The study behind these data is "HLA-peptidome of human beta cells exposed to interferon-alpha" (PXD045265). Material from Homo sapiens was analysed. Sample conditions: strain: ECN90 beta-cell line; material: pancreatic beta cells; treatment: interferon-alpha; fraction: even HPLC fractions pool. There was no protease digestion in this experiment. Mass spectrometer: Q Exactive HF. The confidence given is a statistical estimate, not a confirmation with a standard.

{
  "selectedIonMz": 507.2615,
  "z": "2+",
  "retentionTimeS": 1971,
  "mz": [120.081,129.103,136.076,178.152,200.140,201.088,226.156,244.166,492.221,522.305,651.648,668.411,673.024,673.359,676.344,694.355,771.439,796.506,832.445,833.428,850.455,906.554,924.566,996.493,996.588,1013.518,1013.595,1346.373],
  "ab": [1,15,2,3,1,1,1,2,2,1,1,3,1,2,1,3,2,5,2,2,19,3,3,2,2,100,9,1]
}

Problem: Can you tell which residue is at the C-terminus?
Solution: Y, tyrosine.

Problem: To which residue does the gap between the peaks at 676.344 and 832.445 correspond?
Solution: The gap is 156.101, which matches arginine (R), residue mass 156.101.

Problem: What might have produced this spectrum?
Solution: YRGDIARY - 99%

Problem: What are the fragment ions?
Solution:
1013.518  prec
850.455  y7
694.355  y6
136.076  imm Y
832.445  b7
833.428  y7-NH3
492.221  b4
522.305  y4
676.344  b6

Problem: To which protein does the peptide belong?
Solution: Nuclear exosome regulator NRDE2 (NRDE2, Q9H7Z3), residues 180 to 187.

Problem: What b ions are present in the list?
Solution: b4, b6 and b7.